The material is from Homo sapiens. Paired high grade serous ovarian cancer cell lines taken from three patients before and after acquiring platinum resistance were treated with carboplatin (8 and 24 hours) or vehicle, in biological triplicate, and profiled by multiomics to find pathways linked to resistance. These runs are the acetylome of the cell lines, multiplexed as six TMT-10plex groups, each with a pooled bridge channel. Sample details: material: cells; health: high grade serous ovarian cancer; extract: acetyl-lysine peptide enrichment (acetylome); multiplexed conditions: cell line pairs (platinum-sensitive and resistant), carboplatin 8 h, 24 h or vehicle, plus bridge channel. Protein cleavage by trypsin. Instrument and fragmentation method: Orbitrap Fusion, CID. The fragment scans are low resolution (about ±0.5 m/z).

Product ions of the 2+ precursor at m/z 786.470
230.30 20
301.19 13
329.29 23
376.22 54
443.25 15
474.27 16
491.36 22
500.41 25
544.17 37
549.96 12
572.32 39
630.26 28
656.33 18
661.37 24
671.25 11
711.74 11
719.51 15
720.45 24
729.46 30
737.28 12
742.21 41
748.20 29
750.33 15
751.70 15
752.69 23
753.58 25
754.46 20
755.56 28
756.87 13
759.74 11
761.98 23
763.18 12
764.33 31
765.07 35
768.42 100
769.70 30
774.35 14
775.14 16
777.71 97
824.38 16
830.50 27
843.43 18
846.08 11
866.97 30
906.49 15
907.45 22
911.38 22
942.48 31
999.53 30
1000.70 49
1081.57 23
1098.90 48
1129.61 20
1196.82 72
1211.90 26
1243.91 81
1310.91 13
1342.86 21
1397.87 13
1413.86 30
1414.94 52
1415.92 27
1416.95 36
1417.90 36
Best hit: [TMT6plex]-VNEK[Acetyl]TVGVIVSR
Reliability: secure
PTMs: a TMT 6/10/11-plex tag on the N-terminus and acetylation on K4
Molecular formula: C66[13C]4H123N18[15N]O21
Monoisotopic mass: 1570.9245 Da
Matched intensity: 38%
Protein's organism: Homo sapiens
Fragment annotation:
230.30 20 ?
301.19 13 a_1
329.29 23 b_1
376.22 54 ?
443.25 15 b_2
474.27 16 y_4
491.36 22 ?
500.41 25 ?
544.17 37 a_3
549.96 12 b_8++
572.32 39 b_3
630.26 28 y_6
656.33 18 ?
661.37 24 ?
671.25 11 ?
711.74 11 ?
719.51 15 ?
720.45 24 ?
729.46 30 y_7
737.28 12 ?
742.21 41 b_4
748.20 29 ?
750.33 15 ?
751.70 15 ?
752.69 23 ?
753.58 25 ?
754.46 20 ?
755.56 28 ?
756.87 13 ?
759.74 11 ?
761.98 23 ?
763.18 12 ?
764.33 31 ?
765.07 35 ?
768.42 100 ?
769.70 30 ?
774.35 14 ?
775.14 16 ?
777.71 97 precursor-H2O++
824.38 16 ?
830.50 27 y_8
843.43 18 b_5
846.08 11 ?
866.97 30 ?
906.49 15 ?
907.45 22 ?
911.38 22 ?
942.48 31 b_6
999.53 30 b_7
1000.70 49 y_9
1081.57 23 b_8-NH3
1098.90 48 ?
1129.61 20 y_10
1196.82 72 ?
1211.90 26 b_9
1243.91 81 y_11
1310.91 13 b_10
1342.86 21 ?
1397.87 13 b_11
1413.86 30 ?
1414.94 52 ?
1415.92 27 ?
1416.95 36 ?
1417.90 36 ?